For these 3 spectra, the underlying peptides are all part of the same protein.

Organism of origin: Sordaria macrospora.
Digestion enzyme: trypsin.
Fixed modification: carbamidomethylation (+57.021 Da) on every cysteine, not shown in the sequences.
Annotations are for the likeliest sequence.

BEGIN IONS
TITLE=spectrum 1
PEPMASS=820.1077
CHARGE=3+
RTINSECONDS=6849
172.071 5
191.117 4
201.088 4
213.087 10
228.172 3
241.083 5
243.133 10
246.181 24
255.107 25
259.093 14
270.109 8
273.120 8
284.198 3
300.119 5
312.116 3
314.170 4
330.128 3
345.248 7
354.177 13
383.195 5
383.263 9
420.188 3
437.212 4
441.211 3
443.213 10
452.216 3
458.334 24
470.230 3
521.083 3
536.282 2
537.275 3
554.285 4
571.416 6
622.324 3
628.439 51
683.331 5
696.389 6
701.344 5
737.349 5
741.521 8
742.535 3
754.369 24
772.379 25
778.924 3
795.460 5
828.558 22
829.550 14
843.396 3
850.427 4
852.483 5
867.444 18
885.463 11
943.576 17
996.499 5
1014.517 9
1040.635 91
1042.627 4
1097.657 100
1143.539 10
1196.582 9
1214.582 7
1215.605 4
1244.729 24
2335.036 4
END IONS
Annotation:
246.18,y2+
345.25,y3+
458.33,y4+
571.42,y5+
628.44,y6+
741.52,y7+
828.56,y8+
943.58,y9+
1040.64,y10+
1097.66,y11+
1244.73,y12+
172.07,b2+
273.12,b3+
701.34,b7+
772.38,b8+
885.46,b9+
1014.52,b10+
1143.54,b11+
1214.58,b12+
228.17,y2-H2O+
778.92,y15-NH3++
255.11,b3-H2O+
354.18,b4-H2O+
441.21,b5-H2O+
554.29,b6-H2O+
683.33,b7-H2O+
754.37,b8-H2O+
867.44,b9-H2O+
996.50,b10-H2O+
1196.58,b12-H2O+
201.09,int EA
213.09,int PD
241.08,int EE-H2O
243.13,int LE
259.09,int EE
270.11,int GPD
284.20,int LGI
300.12,int PDS
312.12,int EEA-H2O
314.17,int LEA
330.13,int EEA
383.26,int GILV
443.21,int EALE
Putative IDs: {"NGTVSLEALEEAFGPDSLGILVVK": "98%"}

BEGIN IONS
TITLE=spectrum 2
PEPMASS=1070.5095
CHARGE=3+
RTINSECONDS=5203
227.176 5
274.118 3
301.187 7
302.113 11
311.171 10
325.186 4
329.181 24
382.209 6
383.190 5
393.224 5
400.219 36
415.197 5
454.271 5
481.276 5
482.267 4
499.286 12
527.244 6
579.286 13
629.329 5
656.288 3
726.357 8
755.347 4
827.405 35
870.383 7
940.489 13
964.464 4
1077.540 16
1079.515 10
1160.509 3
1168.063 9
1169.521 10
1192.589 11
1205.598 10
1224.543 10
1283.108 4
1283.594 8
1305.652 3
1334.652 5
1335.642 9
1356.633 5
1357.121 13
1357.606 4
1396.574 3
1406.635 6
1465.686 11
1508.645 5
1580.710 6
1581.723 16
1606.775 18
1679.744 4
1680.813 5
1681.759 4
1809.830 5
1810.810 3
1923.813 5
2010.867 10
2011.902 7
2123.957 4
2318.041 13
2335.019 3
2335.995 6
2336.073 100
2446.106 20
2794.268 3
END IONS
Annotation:
393.22,y3+
579.29,y5+
726.36,y6+
827.41,y7+
940.49,y8+
1077.54,y9+
1205.60,y10+
1334.65,y11+
1465.69,y12+
1580.71,y13+
2010.87,y17+
2123.96,y18+
329.18,b3+
400.22,b4+
499.29,b5+
2318.04,y20-NH3+
2446.11,y21-NH3+
311.17,b3-H2O+
382.21,b4-H2O+
383.19,b4-NH3+
481.28,b5-H2O+
482.27,b5-NH3+
629.33,b6-NH3+
1335.64,b24-H2O++
301.19,a3+
325.19,int PNL
527.24,int PNLSD
656.29,int PNLSDE
Putative IDs: {"NTLAVFTQPNLSDEVDMEQHITFGEFAR": "99%"}

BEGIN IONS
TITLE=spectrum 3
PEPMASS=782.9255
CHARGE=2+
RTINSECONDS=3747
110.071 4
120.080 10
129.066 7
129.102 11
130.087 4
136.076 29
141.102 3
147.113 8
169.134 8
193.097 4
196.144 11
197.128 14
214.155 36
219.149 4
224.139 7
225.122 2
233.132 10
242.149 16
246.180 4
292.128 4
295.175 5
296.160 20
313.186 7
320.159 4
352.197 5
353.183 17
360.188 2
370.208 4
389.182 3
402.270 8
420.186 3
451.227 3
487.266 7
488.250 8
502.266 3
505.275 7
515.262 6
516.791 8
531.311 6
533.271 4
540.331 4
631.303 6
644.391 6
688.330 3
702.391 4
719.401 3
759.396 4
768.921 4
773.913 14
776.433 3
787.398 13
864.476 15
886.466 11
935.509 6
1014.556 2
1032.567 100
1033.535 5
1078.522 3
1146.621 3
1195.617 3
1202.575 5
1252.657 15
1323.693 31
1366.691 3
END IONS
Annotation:
147.11,y1+
246.18,y2+
402.27,y4+
531.31,y5+
644.39,y6+
864.48,y8+
935.51,y9+
1032.57,y10+
516.79,y10++
1195.62,y11+
1252.66,y12+
1323.69,y13+
242.15,b2+
313.19,b3+
370.21,b4+
533.27,b5+
129.10,y1-H2O+
130.09,y1-NH3+
1014.56,y10-H2O+
224.14,b2-H2O+
225.12,b2-NH3+
295.18,b3-H2O+
296.16,b3-NH3+
352.20,b4-H2O+
353.18,b4-NH3+
515.26,b5-H2O+
1202.58,b12-H2O+
214.16,a2+
505.28,a5+
773.91,precursor-H2O++
129.07,int AG
292.13,int AGY
389.18,int AGYP
502.27,int PAGYL
631.30,int PAGYLE
136.08,immonium Y
Putative IDs: {"QIAGYPAGYLEGVVK": "99%"}

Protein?
Clavaminate synthase-like protein (SMACR_05800, A0A8S8ZLS0).

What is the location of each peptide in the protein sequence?
NGTVSLEALEEAFGPDSLGILVVK (17-40), QIAGYPAGYLEGVVK (174-188), NTLAVFTQPNLSDEVDMEQHITFGEFAR (329-356).

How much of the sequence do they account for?
Sequence coverage: 67/365 residues, 18%.